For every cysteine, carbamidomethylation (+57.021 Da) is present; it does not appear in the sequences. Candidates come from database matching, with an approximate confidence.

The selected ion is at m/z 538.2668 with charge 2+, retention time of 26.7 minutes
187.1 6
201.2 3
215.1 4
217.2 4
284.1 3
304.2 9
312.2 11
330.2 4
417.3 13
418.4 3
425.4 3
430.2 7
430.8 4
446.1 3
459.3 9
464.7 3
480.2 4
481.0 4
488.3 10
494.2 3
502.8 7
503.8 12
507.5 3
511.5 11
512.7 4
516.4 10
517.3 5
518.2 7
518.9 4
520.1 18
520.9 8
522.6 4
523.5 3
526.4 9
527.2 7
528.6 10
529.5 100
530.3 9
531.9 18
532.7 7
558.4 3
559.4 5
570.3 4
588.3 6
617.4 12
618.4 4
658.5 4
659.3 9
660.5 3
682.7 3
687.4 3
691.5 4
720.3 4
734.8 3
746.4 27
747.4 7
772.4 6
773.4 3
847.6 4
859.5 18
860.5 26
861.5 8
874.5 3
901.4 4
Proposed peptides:
#1 DTIEEALER 99%
Share of listed intensity explained: 51%
Cleavages seen: 7 of 8
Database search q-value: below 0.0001
Neutral mass: 1074.519 Da
Residues whose order the peaks leave open: D1-T2
Annotated peaks:
| m/z | ion |
|---|---|
| 217.2 | b2 |
| 304.2 | y2 |
| 312.2 | b3-H2O |
| 330.2 | b3 |
| 417.3 | y3 |
| 418.4 | y3 iso1 |
| 430.2 | y7 2+ |
| 459.3 | b4 |
| 488.3 | y4 |
| 529.5 | p-H2O 2+ |
| 570.3 | b5-H2O |
| 588.3 | b5 |
| 617.4 | y5 |
| 618.4 | y5 iso1 |
| 659.3 | b6 |
| 660.5 | b6 iso1 |
| 746.4 | y6 |
| 747.4 | y6 iso1 |
| 772.4 | b7 |
| 773.4 | b7 iso1 |
| 859.5 | y7 |
| 901.4 | b8 |

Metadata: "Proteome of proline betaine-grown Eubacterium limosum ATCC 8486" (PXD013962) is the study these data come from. Source organism: Eubacterium limosum. Experimental condition: strain: ATCC 8486; material: cells; medium: defined medium with 50 mM proline betaine; treatment: growth substrate proline betaine. Proteins were proteolysed with trypsin. The mass spectrometer used for acquisition was Orbitrap Fusion. Expect fragment mass errors of up to 0.5 m/z.